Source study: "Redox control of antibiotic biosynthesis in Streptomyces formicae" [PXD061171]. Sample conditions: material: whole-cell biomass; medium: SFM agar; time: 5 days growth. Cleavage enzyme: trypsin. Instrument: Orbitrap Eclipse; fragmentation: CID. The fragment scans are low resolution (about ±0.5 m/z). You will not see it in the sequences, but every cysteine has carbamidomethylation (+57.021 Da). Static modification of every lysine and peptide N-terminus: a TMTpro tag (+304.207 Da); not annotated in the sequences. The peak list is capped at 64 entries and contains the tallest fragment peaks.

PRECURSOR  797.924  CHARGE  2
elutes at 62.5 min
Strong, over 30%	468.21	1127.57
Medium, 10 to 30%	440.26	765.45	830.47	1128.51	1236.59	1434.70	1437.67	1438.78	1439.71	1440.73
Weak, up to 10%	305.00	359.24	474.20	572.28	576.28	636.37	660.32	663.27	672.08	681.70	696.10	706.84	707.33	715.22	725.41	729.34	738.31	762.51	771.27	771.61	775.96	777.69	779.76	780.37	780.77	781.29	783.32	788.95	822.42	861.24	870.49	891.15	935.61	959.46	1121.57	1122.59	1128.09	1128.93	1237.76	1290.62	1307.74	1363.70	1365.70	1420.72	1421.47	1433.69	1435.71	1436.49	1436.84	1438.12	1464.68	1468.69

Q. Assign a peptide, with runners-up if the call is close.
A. YPAEGLGEDAIR
Confidence: 99%

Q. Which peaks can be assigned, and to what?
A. y3 (359.24) | a1 (440.26) | b1 (468.21) | y4 (474.20) | b3 (636.37) | y6 (660.32) | b4 (765.45) | parent-H2O++ (788.95) | b5 (822.42) | y8 (830.47) | b6 (935.61) | y9 (959.46) | b8 (1121.57) | b8 isotope (1122.59) | y11 (1127.57) | b9 (1236.59) | b9 isotope (1237.76) | b10-NH3 (1290.62) | b10 (1307.74) | b11 (1420.72)